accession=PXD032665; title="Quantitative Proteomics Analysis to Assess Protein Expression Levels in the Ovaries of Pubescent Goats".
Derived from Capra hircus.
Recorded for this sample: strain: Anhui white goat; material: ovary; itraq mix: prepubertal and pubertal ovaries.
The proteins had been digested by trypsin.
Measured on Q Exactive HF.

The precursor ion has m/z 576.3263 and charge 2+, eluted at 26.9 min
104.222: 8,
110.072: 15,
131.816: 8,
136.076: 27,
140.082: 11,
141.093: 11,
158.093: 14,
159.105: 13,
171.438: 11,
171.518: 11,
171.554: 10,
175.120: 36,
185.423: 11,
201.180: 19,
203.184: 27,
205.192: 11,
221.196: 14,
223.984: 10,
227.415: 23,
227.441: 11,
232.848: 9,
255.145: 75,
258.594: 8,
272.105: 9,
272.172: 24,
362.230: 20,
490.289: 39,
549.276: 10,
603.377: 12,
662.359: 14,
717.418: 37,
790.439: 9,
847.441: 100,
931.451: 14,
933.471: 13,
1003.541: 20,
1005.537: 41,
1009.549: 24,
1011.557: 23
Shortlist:
#1 [+304.2054]-GQLNYPR | very high
PTMs: an iTRAQ 8-plex tag on the N-terminus
Chemical formula: C44[13C]7H82N15[15N]O14
Calculated monoisotopic mass: 1150.6402 Da
Matched intensity: 38%
Bonds covered: 6 of 6
Observed mass: 1150.638 Da
Residues whose order the peaks leave open: none
Matched peaks: y1 (175.120); y2 (272.172); y4 (549.276); y5 (662.359); b1 (362.230); b2 (490.289); b3 (603.377); b4 (717.418); y1-NH3 (158.093); y2-NH3 (255.145); imm Y (136.076)